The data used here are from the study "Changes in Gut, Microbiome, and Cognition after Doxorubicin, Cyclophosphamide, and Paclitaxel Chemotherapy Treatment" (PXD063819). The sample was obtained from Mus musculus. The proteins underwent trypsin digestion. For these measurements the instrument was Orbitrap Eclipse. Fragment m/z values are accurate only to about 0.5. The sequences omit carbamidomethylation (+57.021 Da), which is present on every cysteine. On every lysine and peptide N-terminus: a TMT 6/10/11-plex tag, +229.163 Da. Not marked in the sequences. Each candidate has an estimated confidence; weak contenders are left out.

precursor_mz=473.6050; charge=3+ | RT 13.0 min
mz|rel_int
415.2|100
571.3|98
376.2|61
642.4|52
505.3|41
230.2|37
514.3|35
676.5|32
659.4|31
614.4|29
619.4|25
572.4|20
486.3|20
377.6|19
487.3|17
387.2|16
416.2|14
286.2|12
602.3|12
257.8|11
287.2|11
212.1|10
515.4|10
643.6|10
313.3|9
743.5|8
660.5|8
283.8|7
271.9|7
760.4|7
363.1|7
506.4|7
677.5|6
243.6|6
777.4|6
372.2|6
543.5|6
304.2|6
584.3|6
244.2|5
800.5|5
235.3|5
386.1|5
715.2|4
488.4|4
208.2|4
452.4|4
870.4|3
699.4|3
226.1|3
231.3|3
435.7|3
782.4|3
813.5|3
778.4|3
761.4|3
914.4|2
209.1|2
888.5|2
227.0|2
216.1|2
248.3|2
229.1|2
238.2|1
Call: GQVGATGNEK (99%)
Modified residues: only the fixed ones; Monoisotopic mass: 1417.7931 Da; Mass error: +0.1 ppm; Explained intensity: 73%; Source protein: Myosin light chain kinase, smooth muscle (Mylk, Q6PDN3); Location: 1102-1111; Measured neutral mass: 1417.793 Da; Order taken from the database: G1-Q2
Fragment assignments:
415.2 → b2
571.3 → b4
376.2 → y1
642.4 → b5
505.3 → y2
514.3 → b3
676.5 → y4
659.4 → y4-NH3
619.4 → y3
572.4 → b4 isotope
486.3 → a3
387.2 → a2
416.2 → b2 isotope
286.2 → b4++
602.3 → y3-NH3
257.8 → b3++
515.4 → b3 isotope
643.6 → b5 isotope
743.5 → b6
660.5 → y4-NH3 isotope
760.4 → y5-NH3
506.4 → y2 isotope
677.5 → y4 isotope
777.4 → y5
372.2 → b6++
800.5 → b7
778.4 → y5 isotope
761.4 → y5-NH3 isotope